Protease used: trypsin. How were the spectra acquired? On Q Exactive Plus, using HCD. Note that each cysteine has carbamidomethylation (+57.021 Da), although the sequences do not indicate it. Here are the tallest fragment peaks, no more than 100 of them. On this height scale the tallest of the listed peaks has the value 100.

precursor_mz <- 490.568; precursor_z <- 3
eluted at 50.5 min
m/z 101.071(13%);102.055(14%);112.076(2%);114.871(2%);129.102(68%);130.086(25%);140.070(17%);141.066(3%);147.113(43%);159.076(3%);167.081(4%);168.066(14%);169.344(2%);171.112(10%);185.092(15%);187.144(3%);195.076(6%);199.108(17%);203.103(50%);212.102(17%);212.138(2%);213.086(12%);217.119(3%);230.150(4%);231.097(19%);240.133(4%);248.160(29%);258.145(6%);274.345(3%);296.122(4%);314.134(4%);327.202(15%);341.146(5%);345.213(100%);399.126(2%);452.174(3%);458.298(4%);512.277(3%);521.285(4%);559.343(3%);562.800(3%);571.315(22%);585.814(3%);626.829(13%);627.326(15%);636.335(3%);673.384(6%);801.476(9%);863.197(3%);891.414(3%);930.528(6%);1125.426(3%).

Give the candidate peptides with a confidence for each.
TET[+79.9663]QEKNTLPTK (prob. 99%)

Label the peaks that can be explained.
101.071 imm. Q, 102.055 imm. E, 129.102 y1-H2O+, 130.086 y1-NH3+, 147.113 y1+, 171.112 int(PT-CO), 199.108 int(PT), 203.103 a2+, 213.086 b2-H2O+, 230.150 y2-H2O+, 231.097 b2+, 240.133 int(EK-H2O), 248.160 y2+, 258.145 int(EK), 314.134 b3-H3PO4+, 327.202 y3-H2O+, 345.213 y3+, 458.298 y4+, 521.285 y9-NH3++, 559.343 y5+, 571.315 y10-H3PO4++, 673.384 y6+, 801.476 y7+, 930.528 y8+

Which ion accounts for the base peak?
m/z 345.213 is labelled y3+, which refers to the last 3 residues (PTK), charge 1+.

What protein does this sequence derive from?
Thymosin beta-10 (TMSB10, P63313), residues 21 to 32.

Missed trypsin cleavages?
The number of missed sites is 1: after K6.